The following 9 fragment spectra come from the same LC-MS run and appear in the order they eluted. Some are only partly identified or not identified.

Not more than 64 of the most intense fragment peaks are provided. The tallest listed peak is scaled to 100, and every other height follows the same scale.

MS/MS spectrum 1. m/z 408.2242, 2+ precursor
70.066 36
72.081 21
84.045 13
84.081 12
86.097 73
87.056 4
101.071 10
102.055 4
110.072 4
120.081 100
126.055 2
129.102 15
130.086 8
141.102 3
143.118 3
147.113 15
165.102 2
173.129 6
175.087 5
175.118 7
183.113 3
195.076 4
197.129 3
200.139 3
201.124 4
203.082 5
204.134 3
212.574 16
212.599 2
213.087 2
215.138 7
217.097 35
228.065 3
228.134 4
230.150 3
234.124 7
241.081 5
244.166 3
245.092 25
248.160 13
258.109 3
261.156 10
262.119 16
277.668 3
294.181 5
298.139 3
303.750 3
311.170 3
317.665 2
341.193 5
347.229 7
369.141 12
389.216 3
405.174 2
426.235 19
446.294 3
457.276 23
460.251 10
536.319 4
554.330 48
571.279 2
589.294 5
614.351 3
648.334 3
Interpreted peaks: 70.07 [P immonium] | 72.08 [V immonium] | 84.08 [K-NH3 immonium] | 87.06 [N immonium] | 120.08 [F immonium] | 129.10 [y1-H2O] | 130.09 [y1-NH3] | 147.11 [y1] | 197.13 [PV internal] | 234.12 [a2] | 245.09 [b2-NH3] | 261.16 [y2] | 262.12 [b2] | 277.67 [y5++] | 294.18 [PPV internal] | 311.17 [PVN internal] | 457.28 [y4] | 554.33 [y5]
Rank 1: FNPPVNK
Chance of being right: 85%
Other possibilities: none of these 15%
Modified residues: none | Molecular formula: C38H58N10O10 | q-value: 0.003

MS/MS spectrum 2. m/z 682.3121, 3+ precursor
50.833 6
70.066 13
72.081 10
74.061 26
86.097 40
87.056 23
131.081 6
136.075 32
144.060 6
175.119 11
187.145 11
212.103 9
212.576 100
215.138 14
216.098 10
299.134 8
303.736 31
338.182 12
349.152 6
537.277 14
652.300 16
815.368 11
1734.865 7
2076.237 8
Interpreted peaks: 70.07 [P immonium] | 74.06 [T immonium] | 86.10 [L/I immonium] | 87.06 [N immonium] | 136.08 [Y immonium] | 175.12 [y1] | 187.15 [a2] | 212.10 [NP internal] | 215.14 [b2] | 216.10 [TN internal] | 299.13 [PNS internal] | 338.18 [y2] | 349.15 [NAY internal] | 537.28 [y4] | 652.30 [y5] | 815.37 [y6]
Rank 1: LTTNPNSDTTNAYDQAYR
Chance of being right: 90%
Other possibilities: none close
Modified residues: none | Molecular formula: C85H129N25O34 | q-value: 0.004

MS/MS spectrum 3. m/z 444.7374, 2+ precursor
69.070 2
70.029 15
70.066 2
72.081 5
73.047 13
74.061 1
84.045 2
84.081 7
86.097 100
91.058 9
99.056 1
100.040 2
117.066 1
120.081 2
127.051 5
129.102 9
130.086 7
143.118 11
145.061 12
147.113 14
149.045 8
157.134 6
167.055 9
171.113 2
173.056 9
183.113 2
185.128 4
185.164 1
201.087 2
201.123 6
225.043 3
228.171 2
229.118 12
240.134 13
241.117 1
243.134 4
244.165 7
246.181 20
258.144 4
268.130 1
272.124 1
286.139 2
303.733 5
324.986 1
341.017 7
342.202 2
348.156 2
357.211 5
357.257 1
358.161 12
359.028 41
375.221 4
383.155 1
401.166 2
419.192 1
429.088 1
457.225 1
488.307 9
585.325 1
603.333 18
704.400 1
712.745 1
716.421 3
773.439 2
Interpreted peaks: 72.08 [V immonium] | 84.05 [E-H2O immonium] | 84.08 [K-NH3 immonium] | 86.10 [L/I immonium] | 129.10 [y1-H2O] | 130.09 [y1-NH3] | 143.12 [GL-CO internal] | 145.06 [a2] | 147.11 [y1] | 171.11 [GL internal] | 173.06 [b2] | 201.12 [LD-CO internal] | 228.17 [y2-H2O] | 229.12 [LD internal] | 243.13 [LE internal] | 246.18 [y2] | 258.14 [a3] | 268.13 [b3-H2O] | 286.14 [b3] | 342.20 [LDL internal] | 357.21 [y3-H2O] | 358.16 [DLE internal] | 375.22 [y3] | 383.16 [b4-H2O] | 401.17 [b4] | 457.23 [DLEV internal] | 488.31 [y4] | 585.33 [y5-H2O] | 603.33 [y5] | 716.42 [y6] | 773.44 [y7]
Rank 1: N[Deamidated]GLDLEVK
Chance of being right: 99%
Other possibilities: none close
Modified residues: deamidation on N1 | Molecular formula: C38H65N9O15 | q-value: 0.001

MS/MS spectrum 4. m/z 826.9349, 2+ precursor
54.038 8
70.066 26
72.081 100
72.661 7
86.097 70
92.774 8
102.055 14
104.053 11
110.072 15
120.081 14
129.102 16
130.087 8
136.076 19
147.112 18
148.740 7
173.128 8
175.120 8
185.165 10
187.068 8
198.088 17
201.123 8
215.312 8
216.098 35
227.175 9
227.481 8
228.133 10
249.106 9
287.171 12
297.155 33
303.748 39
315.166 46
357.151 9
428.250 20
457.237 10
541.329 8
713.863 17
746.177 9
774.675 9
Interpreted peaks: 72.08 [V immonium] | 86.10 [L/I immonium] | 120.08 [F immonium] | 129.10 [y1-H2O] | 130.09 [y1-NH3] | 136.08 [Y immonium] | 147.11 [y1] | 173.13 [TV-CO internal] | 198.09 [b2-H2O] | 201.12 [TV internal] | 216.10 [b2] | 227.18 [IL internal] | 228.13 [IGG internal] | 287.17 [a3] | 297.16 [b3-H2O] | 315.17 [b3] | 428.25 [b4] | 457.24 [y3] | 541.33 [b5]
Rank 1: NTVILAIGGNGADFYK
Chance of being right: 80%
Other possibilities: none of these 20%

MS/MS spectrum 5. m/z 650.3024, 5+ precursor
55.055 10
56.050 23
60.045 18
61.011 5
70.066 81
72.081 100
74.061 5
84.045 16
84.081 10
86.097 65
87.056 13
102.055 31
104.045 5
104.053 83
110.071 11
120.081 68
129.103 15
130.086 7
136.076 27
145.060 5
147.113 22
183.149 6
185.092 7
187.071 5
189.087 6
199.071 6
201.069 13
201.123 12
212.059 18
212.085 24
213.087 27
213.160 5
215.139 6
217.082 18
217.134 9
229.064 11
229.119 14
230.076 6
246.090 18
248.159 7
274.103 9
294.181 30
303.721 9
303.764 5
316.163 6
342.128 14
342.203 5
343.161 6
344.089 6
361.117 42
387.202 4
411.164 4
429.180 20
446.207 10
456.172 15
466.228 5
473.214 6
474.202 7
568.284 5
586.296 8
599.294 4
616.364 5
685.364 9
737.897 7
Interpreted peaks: 60.05 [S immonium] | 70.07 [P immonium] | 72.08 [V immonium] | 74.06 [y1++] | 84.05 [E-H2O immonium] | 84.08 [K-NH3 immonium] | 86.10 [L/I immonium] | 87.06 [N immonium] | 102.06 [E immonium] | 110.07 [H immonium] | 120.08 [F immonium] | 129.10 [y1-H2O] | 130.09 [y1-NH3] | 136.08 [Y immonium] | 145.06 [SG internal] | 147.11 [y1] | 185.09 [SP internal] | 187.07 [GE internal] | 189.09 [ES-CO internal] | 199.07 [ES-H2O internal] | 201.12 [EV-CO internal] | 213.09 [PD internal] | 213.16 [LV internal] | 215.14 [TL internal] | 217.08 [ES internal] | 229.12 [EV internal] | 274.10 [SGE internal] | 294.18 [y2] | 316.16 [PFA internal] | 342.13 [PDE internal] | 387.20 [PFAA internal] | 456.17 [PDEN internal] | 466.23 [y4] | 473.21 [b4] | 568.28 [b5-H2O] | 586.30 [b5] | 599.29 [y11++] | 685.36 [b6]
Rank 1: AYHTLVSGESEVPDENFSSPFAAAHHGDFK picked at isotope +1
Chance of being right: 60%
Other possibilities: none of these 40%

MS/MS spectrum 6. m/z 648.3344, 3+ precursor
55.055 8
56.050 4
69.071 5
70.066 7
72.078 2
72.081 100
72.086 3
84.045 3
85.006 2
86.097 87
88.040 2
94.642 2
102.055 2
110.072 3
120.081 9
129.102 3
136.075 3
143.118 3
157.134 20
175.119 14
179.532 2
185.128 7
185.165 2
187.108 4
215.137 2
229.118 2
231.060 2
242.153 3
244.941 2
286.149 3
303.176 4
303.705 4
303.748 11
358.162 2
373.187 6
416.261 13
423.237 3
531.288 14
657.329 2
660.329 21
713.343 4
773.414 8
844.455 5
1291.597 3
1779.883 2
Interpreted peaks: 72.08 [V immonium] | 84.05 [E-H2O immonium] | 86.10 [L/I immonium] | 88.04 [D immonium] | 102.06 [E immonium] | 110.07 [H immonium] | 120.08 [F immonium] | 157.13 [a2] | 175.12 [y1] | 185.13 [b2] | 215.14 [LT internal] | 229.12 [LD internal] | 231.06 [DD internal] | 286.15 [y2-NH3] | 303.18 [y2] | 358.16 [IED internal] | 416.26 [y3] | 423.24 [b4] | 531.29 [y4] | 657.33 [b6] | 660.33 [y5] | 773.41 [y6] | 844.46 [y7]
Rank 1: ALTHSFLDDVAIEDLQR
Chance of being right: 99%
Other possibilities: none close
Modified residues: none | Molecular formula: C85H135N23O29 | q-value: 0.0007

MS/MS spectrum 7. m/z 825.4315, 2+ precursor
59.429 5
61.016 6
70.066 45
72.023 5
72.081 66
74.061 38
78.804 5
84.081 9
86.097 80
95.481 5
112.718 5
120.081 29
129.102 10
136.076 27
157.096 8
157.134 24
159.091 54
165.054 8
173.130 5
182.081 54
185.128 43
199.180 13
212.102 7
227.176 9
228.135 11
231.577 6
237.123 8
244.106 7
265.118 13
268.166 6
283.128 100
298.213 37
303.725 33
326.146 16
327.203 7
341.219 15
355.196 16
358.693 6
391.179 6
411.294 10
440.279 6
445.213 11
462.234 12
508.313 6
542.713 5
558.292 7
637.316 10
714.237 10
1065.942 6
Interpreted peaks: 70.07 [P immonium] | 72.08 [V immonium] | 74.06 [T immonium] | 86.10 [L/I immonium] | 129.10 [GV-CO internal] | 136.08 [Y immonium] | 157.10 [GV internal] | 157.13 [a2] | 182.08 [y1] | 185.13 [b2] | 199.18 [IL-CO internal] | 212.10 [PN internal] | 227.18 [IL internal] | 228.14 [LN internal] | 265.12 [y2-H2O] | 283.13 [y2] | 298.21 [b3] | 326.15 [PNN internal] | 341.22 [LLN internal] | 355.20 [PTGV internal] | 411.29 [b4] | 508.31 [b5-NH3] | 637.32 [y6]
Rank 1: AILLNYPNNPTGVTY
Chance of being right: 85%
Other possibilities: none of these 15%
Modified residues: none | Molecular formula: C76H116N18O23 | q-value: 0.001

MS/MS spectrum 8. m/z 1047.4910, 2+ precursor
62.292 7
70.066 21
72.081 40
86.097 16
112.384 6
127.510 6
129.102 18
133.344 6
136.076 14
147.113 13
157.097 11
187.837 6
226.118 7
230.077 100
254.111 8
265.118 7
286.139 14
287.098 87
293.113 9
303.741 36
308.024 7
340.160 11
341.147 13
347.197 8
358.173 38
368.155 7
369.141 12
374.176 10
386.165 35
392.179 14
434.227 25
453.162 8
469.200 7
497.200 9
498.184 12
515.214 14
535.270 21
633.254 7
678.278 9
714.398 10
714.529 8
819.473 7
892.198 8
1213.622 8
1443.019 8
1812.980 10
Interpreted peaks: 72.08 [V immonium] | 86.10 [L/I immonium] | 129.10 [y1-H2O] | 136.08 [Y immonium] | 147.11 [y1] | 157.10 [GV internal] | 230.08 [b2] | 265.12 [YT internal] | 286.14 [GVE internal] | 287.10 [b3] | 293.11 [EY internal] | 347.20 [y3] | 358.17 [a4] | 368.16 [b4-H2O] | 369.14 [b4-NH3] | 386.17 [b4] | 392.18 [VEY internal] | 434.23 [y4] | 497.20 [b5-H2O] | 498.18 [b5-NH3] | 515.21 [b5] | 535.27 [y5] | 678.28 [b6]
Rank 1: NDGVEYVLEATGFYTSAEK picked at isotope +1
Chance of being right: 99%
Other possibilities: none close
Modified residues: none | Molecular formula: C93H137N21O34 | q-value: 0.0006

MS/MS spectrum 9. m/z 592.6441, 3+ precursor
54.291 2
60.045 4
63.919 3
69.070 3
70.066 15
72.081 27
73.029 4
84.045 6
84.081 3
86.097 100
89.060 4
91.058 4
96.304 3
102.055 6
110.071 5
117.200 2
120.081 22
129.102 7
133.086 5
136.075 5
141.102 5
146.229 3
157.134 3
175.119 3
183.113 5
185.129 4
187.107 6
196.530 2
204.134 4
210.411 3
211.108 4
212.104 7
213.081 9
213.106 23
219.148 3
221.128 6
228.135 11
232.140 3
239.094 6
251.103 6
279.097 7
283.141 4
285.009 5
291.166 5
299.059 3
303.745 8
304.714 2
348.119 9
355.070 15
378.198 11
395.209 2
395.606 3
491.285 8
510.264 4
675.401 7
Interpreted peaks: 60.05 [S immonium] | 70.07 [P immonium] | 84.05 [E-H2O immonium] | 84.08 [K-NH3 immonium] | 86.10 [L/I immonium] | 102.06 [E immonium] | 120.08 [F immonium] | 129.10 [y1-H2O] | 157.13 [LA-CO internal] | 185.13 [LA internal] | 187.11 [y2-NH3] | 204.13 [y2] | 211.11 [b2-NH3] | 212.10 [NP internal] | 228.14 [b2] | 283.14 [PNA internal] | 291.17 [y3] | 378.20 [y4] | 491.29 [y5] | 510.26 [b5] | 675.40 [y7]
Rank 1: INPNAFEDSLALLSSGK
Chance of being right: 90%
Other possibilities: none close
Modified residues: none | Molecular formula: C78H126N20O27 | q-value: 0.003

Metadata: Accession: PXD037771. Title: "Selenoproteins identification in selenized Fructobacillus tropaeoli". Source species: Fructobacillus tropaeoli. Experimental condition: strain: CRL 2034; material: cell-free extract; medium: MRSf; time: 24 h growth; extract: size-exclusion chromatography selenium peak fraction, trypsin digest. Digestion of the proteins employed trypsin. Tandem mass spectra were obtained on Q Exactive HF by means of HCD fragmentation.